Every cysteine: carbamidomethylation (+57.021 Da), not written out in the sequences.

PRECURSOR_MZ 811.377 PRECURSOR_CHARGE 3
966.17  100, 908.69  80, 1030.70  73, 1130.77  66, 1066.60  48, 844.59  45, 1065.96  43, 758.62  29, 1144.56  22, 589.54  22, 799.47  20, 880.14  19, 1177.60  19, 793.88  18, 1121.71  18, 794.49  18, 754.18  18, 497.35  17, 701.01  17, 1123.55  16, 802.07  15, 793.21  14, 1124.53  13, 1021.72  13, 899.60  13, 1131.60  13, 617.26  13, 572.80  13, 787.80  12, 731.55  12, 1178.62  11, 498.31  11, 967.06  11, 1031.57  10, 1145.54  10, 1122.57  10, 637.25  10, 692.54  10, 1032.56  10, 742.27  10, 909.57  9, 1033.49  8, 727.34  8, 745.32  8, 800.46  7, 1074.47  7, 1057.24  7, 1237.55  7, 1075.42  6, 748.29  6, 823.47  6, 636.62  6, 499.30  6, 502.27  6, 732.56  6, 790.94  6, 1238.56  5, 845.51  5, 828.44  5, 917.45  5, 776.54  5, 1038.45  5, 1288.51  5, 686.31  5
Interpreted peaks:
- y18^2+, 966.17
- y17^2+, 908.69
- y19^2+, 1030.70
- y21^2+, 1130.77
- y15^2+, 844.59
- y20^2+, 1065.96
- y13^2+, 758.62
- y10, 1144.56
- b16-18^2+ or y7-18, 799.47
- y16^2+, 880.14
- y14^2+, 793.88
- y21^3+, 754.18
- y12^2+, 701.01
- b6, 617.26
- y10^2+, 572.80
- y22^3+, 787.80
- y10 M+1, 1145.54
- y11^2+, 637.25
- b8-18, 727.34
- b8, 745.32
- b5, 502.27
- b9-18, 828.44
- b10, 917.45
- b20^2+, 1038.45
- b13, 1288.51
- y6, 686.31
What it could be:
1. ATEAEN(+0.98)GATADQKPTEMDVDLPK [firm]
Formula: C100H162N26O42S
Calculated mass: 2431.1061 Da
Share of listed intensity explained: 60%
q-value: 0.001
Protein's organism: Ceratopteris richardii
Precursor neutral mass: 2431.109 Da

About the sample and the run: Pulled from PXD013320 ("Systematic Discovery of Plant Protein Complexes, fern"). Taxonomy: Ceratopteris richardii. Recorded for this sample: run type: fraction series; material: frond extract; extract: native extract, size exclusion chromatography. Protease used: trypsin. The mass spectrometer was Orbitrap Fusion. Fragment m/z values are accurate only to about 0.5.